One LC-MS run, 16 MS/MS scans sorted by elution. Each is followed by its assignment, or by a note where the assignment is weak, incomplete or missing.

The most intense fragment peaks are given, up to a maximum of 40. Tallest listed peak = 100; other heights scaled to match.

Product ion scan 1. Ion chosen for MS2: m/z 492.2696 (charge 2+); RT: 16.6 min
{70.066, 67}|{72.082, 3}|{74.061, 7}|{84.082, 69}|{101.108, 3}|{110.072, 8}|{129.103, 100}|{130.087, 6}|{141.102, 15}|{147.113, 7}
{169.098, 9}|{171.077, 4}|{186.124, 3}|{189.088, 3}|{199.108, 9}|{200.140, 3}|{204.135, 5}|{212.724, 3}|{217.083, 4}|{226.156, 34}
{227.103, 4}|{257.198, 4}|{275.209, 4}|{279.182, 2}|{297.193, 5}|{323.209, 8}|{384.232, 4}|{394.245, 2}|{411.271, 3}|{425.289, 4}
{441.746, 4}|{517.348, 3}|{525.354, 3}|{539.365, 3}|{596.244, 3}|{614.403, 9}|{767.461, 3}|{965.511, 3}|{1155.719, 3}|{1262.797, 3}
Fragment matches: 147.11 (y1) | 275.21 (y2) | 525.35 (y4) | 767.46 (y6) | 384.23 (y6^2) | 441.75 (y7^2) | 217.08 (b2) | 596.24 (b5) | 129.10 (y1-18) | 130.09 (y1-17) | 257.20 (y2-18) | 74.06 (a1) | 189.09 (a2) | 84.08 (K-17 immonium) | 101.11 (K immonium) | 110.07 (H immonium)
Peptide: TDNQHLKK
Conf.: 90%

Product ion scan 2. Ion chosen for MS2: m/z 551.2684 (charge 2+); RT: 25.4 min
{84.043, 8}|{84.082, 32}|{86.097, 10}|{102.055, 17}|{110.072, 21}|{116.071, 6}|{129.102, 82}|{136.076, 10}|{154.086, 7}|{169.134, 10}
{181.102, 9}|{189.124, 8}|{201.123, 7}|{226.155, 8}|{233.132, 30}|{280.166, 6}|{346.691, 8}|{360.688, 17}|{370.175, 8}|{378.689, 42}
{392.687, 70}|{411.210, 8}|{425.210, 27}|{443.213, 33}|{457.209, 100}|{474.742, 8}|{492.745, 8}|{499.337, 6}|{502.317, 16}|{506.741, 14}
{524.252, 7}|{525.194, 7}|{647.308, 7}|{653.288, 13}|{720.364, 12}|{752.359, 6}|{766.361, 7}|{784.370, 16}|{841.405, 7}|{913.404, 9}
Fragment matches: 189.12 (y2) | 841.41 (y7) | 647.31 (b5) | 784.37 (b6) | 392.69 (b6^2) | 913.40 (b7) | 457.21 (b7^2) | 506.74 (b8^2) | 720.36 (b6-64) | 766.36 (b6-18) | 233.13 (a2) | 525.19 (internal EEHE) | 84.04 (E-18 immonium) | 84.08 (K-17 immonium) | 86.10 (L/I immonium) | 102.06 (E immonium) | 110.07 (H immonium)
Peptide: M(+15.99)LKEEHEVA
Conf.: 98%

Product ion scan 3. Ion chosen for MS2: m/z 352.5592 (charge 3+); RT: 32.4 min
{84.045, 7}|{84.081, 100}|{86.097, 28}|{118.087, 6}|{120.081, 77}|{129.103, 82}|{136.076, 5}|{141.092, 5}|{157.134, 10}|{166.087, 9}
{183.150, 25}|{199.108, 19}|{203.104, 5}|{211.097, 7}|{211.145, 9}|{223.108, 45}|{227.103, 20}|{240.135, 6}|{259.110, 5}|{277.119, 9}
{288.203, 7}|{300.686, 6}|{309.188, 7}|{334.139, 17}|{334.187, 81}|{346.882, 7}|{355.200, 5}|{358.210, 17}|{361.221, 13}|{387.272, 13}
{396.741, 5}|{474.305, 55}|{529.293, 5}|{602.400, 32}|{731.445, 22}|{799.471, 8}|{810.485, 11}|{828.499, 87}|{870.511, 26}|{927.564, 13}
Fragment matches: 288.20 (y2) | 387.27 (y3) | 474.31 (y4) | 602.40 (y5) | 731.45 (y6) | 828.50 (y7) | 927.56 (y8) | 810.49 (y7-18) | 211.15 (b2-17) | 346.88 (p-17^3) | 355.20 (internal PEK) | 84.05 (E-18 immonium) | 84.08 (K-17 immonium) | 86.10 (L/I immonium)
Peptide: KVPEKSVRL
Conf.: 99%

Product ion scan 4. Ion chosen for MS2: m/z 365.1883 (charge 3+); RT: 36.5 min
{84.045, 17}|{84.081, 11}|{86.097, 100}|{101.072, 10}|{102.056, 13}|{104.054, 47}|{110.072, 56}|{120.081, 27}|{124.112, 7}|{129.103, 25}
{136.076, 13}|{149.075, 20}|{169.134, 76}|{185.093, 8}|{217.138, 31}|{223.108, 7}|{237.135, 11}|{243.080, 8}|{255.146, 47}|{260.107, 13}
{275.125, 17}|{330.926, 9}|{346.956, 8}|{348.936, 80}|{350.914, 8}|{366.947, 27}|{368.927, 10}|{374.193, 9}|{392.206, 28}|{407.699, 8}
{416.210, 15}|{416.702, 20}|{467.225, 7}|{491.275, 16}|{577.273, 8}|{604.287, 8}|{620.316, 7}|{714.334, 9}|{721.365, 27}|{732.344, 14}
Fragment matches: 255.15 (y2) | 392.21 (y3) | 491.28 (y4) | 620.32 (y5) | 721.37 (y6) | 237.14 (y2-18) | 374.19 (y3-18) | 416.21 (y7-18^2) | 416.70 (y7-17^2) | 217.14 (a2) | 260.11 (internal MQ) | 275.13 (internal HH) | 467.23 (internal TEVH) | 84.05 (E-18 immonium) | 86.10 (L/I immonium) | 101.07 (Q immonium) | 102.06 (E immonium) | 104.05 (M immonium) | 110.07 (H immonium)
Peptide: LMQTEVHHV
Conf.: 99%

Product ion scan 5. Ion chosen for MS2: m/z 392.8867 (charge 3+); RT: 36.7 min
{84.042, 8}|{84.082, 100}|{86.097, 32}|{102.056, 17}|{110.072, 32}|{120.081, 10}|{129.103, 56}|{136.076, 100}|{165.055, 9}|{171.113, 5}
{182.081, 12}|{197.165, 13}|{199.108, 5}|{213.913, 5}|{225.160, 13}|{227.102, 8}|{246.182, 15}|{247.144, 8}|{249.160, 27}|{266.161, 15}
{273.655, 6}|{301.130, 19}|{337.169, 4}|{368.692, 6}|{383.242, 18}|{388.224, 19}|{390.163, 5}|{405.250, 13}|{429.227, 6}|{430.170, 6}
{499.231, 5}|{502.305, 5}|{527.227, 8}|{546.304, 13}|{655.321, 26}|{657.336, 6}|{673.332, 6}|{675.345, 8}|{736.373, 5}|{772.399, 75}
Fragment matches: 246.18 (y2) | 383.24 (y3) | 546.30 (y4) | 273.66 (y4^2) | 675.35 (y5) | 772.40 (y6) | 405.25 (b3) | 502.31 (b4) | 657.34 (y5-18) | 225.16 (b2-17) | 388.22 (b3-17) | 199.11 (internal PE-28) | 227.10 (internal PE) | 266.16 (internal HK) | 301.13 (internal YH) | 390.16 (internal YPE) | 429.23 (internal YHK) | 430.17 (internal EYH) | 527.23 (internal PEYH) | 655.32 (internal PEYHK) | 84.08 (K-17 immonium) | 86.10 (L/I immonium) | 102.06 (E immonium) | 110.07 (H immonium) | 136.08 (Y immonium)
Peptide: KLYPEYHKV
Conf.: 99%

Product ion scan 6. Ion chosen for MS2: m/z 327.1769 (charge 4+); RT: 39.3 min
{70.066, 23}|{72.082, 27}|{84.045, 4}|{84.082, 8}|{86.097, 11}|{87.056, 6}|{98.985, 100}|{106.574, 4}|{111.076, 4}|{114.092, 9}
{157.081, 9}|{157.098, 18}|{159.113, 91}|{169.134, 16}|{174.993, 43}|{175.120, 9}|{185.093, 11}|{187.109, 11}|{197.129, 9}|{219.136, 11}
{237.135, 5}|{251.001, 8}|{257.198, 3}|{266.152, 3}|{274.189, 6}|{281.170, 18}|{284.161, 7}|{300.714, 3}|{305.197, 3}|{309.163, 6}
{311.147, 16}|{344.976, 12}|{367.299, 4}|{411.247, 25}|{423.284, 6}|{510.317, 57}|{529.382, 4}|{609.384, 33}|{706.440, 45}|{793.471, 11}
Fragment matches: 529.38 (y4) | 300.71 (y5^2) | 114.09 (y1-18) | 84.05 (E-18 immonium) | 84.08 (K-17 immonium) | 86.10 (L/I immonium)
Peptide: KM(+15.99)ADEDALRKI
Conf.: 60%
Another precursor seems to contribute: SVSPVVHVR, 3+, precursor 327.20. Ions: 175.12 (y1) | 187.11 (b2) | 274.19 (y2) | 411.25 (y3) | 510.32 (y4) | 609.38 (y5) | 706.44 (y6) | 793.47 (y7)

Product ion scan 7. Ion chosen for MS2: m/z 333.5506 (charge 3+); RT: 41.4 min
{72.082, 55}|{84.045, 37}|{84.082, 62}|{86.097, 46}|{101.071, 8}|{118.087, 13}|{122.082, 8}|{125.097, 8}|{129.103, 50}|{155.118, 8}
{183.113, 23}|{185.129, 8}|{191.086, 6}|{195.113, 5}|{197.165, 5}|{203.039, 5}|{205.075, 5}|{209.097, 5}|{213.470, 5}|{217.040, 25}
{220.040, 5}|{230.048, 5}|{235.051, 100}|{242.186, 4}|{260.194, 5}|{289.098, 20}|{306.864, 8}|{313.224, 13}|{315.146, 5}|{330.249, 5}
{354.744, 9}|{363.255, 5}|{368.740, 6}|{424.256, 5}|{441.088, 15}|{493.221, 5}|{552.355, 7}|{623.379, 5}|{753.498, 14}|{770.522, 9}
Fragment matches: 118.09 (y1) | 242.19 (b2) | 313.22 (b3) | 753.50 (b7) | 368.74 (b7-17^2) | 72.08 (V immonium) | 84.05 (Q-17 immonium) | 84.08 (K-17 immonium) | 86.10 (L/I immonium) | 101.07 (Q immonium)
Peptide: KLAKLQAQV
Conf.: 99%

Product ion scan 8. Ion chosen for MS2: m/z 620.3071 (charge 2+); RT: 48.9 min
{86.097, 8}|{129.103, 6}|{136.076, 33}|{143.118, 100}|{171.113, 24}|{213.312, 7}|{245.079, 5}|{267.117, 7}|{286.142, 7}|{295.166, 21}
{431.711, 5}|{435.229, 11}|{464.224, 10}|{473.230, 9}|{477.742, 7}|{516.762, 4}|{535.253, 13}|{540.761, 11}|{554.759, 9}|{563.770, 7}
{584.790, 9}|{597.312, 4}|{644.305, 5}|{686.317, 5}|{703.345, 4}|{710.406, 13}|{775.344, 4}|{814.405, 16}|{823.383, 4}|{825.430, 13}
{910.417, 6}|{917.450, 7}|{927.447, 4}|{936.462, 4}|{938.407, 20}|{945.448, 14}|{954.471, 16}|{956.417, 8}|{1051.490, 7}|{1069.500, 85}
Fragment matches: 295.17 (y2) | 710.41 (y5) | 825.43 (y6) | 954.47 (y7) | 477.74 (y7^2) | 1069.50 (y8) | 535.25 (y8^2) | 584.79 (y9^2) | 171.11 (b2) | 286.14 (b3) | 686.32 (b6) | 814.41 (b7) | 945.45 (b8) | 473.23 (b8^2) | 554.76 (b9^2) | 936.46 (y7-18) | 1051.49 (y8-18) | 927.45 (b8-18) | 464.22 (b8-18^2) | 143.12 (a2) | 917.45 (a8) | 245.08 (internal DE) | 86.10 (L/I immonium) | 136.08 (Y immonium)
Peptide: AVDEDRKMYL
Conf.: 99%

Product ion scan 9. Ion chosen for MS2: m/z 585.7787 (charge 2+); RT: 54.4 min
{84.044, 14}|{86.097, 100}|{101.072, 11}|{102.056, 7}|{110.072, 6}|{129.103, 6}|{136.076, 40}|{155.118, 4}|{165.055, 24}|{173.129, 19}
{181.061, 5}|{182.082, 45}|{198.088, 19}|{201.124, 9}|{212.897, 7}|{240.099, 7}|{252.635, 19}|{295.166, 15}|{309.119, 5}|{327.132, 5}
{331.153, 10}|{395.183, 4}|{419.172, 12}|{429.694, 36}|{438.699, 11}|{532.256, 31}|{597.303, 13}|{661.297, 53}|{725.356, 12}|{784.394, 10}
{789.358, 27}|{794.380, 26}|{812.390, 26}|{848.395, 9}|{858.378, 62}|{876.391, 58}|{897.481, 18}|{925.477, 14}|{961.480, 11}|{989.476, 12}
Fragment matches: 182.08 (y1) | 295.17 (y2) | 419.17 (b3) | 532.26 (b4) | 661.30 (b5) | 331.15 (b5^2) | 789.36 (b6) | 395.18 (b6^2) | 876.39 (b7) | 438.70 (b7^2) | 989.48 (b8) | 597.30 (b5-64) | 725.36 (b6-64) | 812.39 (b7-64) | 858.38 (b7-18) | 429.69 (b7-18^2) | 925.48 (b8-64) | 848.40 (a7) | 961.48 (a8) | 173.13 (internal SL-28) | 201.12 (internal SL) | 84.04 (E-18 immonium) | 86.10 (L/I immonium) | 101.07 (Q immonium) | 102.06 (E immonium) | 136.08 (Y immonium)
Peptide: RM(+15.99)DIEQSLY
Conf.: 99%

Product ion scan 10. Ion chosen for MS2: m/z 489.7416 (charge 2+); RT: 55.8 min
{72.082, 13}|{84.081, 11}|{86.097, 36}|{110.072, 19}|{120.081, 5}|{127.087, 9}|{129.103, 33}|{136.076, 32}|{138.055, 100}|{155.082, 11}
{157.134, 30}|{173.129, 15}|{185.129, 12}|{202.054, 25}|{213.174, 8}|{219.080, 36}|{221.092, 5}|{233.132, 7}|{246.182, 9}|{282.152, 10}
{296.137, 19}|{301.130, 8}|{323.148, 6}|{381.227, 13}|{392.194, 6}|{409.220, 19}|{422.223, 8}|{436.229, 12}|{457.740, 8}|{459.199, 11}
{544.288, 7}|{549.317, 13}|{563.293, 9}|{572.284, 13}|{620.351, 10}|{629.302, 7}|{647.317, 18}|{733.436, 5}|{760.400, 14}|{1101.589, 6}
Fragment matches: 647.32 (y6) | 760.40 (y7) | 219.08 (b2) | 629.30 (y6-18) | 155.08 (b2-64) | 563.29 (b6-64) | 457.74 (p-64^2) | 296.14 (internal SAH) | 409.22 (internal ISAH) | 459.20 (internal SAHY) | 86.10 (L/I immonium) | 110.07 (H immonium) | 136.08 (Y immonium)
Peptide: AM(+15.99)ISAHYGL
Conf.: 90%

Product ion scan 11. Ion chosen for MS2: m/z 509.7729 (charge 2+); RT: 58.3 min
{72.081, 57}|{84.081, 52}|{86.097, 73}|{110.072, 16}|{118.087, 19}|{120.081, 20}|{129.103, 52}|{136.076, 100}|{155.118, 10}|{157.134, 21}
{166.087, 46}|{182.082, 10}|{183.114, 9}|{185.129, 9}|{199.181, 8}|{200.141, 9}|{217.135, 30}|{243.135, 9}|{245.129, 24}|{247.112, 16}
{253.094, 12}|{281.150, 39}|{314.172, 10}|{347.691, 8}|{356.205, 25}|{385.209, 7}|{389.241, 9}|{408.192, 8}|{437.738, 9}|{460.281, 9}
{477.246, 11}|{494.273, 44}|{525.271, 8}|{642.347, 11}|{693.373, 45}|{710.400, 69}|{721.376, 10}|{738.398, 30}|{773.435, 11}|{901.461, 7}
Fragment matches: 118.09 (y1) | 281.15 (y2) | 525.27 (y4) | 494.27 (b4) | 738.40 (b6) | 901.46 (b7) | 477.25 (b4-17) | 721.38 (b6-17) | 710.40 (a6) | 217.14 (internal PF-28) | 245.13 (internal PF) | 253.09 (internal DH) | 408.19 (internal PFY) | 72.08 (V immonium) | 84.08 (K-17 immonium) | 86.10 (L/I immonium) | 110.07 (H immonium) | 120.08 (F immonium) | 136.08 (Y immonium)
Peptide: KLDHPFYV
Conf.: 90%

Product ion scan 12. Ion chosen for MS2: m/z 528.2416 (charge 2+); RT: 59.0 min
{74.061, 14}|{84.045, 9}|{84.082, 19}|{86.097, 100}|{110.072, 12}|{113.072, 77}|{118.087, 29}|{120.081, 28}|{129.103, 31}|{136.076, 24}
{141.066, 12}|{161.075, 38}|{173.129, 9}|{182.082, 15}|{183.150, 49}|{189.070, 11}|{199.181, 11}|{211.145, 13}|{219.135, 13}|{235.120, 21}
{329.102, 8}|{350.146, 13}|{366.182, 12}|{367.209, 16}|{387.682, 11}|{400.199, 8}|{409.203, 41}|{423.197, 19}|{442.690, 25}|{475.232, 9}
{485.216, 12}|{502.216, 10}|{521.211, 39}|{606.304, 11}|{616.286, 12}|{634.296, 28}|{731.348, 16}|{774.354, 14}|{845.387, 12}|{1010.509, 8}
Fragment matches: 118.09 (y1) | 219.14 (y2) | 189.07 (b2) | 606.30 (y5-17) | 161.08 (a2) | 74.06 (T immonium) | 84.05 (E-18 immonium) | 84.08 (K-17 immonium) | 120.08 (F immonium)
Peptide: GMDEKEFTV
Conf.: 90%

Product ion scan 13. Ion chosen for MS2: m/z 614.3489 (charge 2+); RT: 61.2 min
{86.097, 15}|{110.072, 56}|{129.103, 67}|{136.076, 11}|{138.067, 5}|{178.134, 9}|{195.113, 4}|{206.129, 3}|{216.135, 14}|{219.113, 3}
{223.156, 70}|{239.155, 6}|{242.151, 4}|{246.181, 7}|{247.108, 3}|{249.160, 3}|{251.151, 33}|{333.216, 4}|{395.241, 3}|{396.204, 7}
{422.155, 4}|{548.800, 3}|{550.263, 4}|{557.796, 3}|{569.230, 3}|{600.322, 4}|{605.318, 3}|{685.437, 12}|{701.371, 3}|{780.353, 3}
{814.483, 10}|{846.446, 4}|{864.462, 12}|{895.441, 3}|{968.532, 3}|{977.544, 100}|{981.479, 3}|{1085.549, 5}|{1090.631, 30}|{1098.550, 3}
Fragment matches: 685.44 (y6) | 814.48 (y7) | 977.54 (y8) | 1090.63 (y9) | 251.15 (b2) | 968.53 (b8) | 548.80 (b9^2) | 242.15 (y2-18) | 396.20 (b3-18) | 223.16 (a2) | 86.10 (L/I immonium) | 110.07 (H immonium) | 136.08 (Y immonium)
Peptide: HIYEGRVIQI
Conf.: 99%

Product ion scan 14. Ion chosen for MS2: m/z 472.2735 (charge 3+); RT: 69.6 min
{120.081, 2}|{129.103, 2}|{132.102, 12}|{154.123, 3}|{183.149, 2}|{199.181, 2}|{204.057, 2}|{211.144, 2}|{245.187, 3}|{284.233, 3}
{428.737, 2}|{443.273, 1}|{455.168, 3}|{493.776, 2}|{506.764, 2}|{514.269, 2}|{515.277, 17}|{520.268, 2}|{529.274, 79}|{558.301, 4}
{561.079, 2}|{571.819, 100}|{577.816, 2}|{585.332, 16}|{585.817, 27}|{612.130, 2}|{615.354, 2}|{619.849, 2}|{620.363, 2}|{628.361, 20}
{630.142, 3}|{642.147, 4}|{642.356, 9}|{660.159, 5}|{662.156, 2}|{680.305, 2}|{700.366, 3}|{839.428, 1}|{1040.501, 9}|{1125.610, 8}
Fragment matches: 132.10 (y1) | 245.19 (y2) | 585.33 (b5) | 700.37 (b6) | 428.74 (b7^2) | 529.27 (b9^2) | 585.82 (b10^2) | 642.36 (b11^2) | 520.27 (b9-18^2)
Peptide: RLLSDDRSNILI
Conf.: 99%

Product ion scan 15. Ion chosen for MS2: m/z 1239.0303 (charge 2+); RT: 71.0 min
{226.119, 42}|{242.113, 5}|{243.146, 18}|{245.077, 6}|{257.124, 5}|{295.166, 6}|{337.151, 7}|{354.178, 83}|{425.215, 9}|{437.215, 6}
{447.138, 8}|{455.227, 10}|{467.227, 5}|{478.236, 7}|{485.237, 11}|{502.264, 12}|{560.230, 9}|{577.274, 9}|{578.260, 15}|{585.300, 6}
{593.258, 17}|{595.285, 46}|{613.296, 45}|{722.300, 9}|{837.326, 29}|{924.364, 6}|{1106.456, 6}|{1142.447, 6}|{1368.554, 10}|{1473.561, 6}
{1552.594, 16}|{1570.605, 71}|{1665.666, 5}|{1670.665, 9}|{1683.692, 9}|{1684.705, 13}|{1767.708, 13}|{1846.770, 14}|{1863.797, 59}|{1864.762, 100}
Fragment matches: 295.17 (y2) | 1670.67 (y15) | 1767.71 (y16) | 1864.76 (y17) | 485.24 (b5) | 613.30 (b6) | 1846.77 (y17-18) | 242.11 (b3-18) | 467.23 (b5-18) | 595.29 (b6-18) | 585.30 (a6) | 354.18 (internal PQQ) | 425.22 (internal APQQ) | 447.14 (internal DEDS) | 593.26 (internal PPGPED)
Peptide: TSAPQQPPGPEDEDSSLDESDLY
Conf.: 60%

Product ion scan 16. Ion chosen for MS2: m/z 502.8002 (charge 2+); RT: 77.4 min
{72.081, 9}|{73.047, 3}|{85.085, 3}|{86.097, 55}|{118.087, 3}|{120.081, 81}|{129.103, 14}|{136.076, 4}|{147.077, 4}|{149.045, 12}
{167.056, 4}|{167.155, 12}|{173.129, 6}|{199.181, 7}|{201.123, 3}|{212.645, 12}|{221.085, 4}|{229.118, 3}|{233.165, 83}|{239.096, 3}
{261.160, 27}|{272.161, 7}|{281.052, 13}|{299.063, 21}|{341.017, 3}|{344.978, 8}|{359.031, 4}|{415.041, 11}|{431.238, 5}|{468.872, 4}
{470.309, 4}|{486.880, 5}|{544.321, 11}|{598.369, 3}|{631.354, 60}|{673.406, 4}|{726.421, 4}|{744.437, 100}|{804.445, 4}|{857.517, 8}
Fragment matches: 147.08 (y2) | 431.24 (y5) | 544.32 (y6) | 631.35 (y7) | 744.44 (y8) | 857.52 (y9) | 261.16 (b2) | 726.42 (y8-18) | 233.17 (a2) | 173.13 (internal LS-28) | 201.12 (internal LS) | 470.31 (internal LSLR) | 86.10 (L/I immonium) | 120.08 (F immonium)
Peptide: FLLSLRGAGA
Conf.: 99%

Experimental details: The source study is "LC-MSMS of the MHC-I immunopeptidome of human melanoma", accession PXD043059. Organism(s): Homo sapiens. Sample details: extract: MHC class I immunoprecipitated peptides. These peptides were analyzed without prior protease digestion. Instrument used: orbitrap.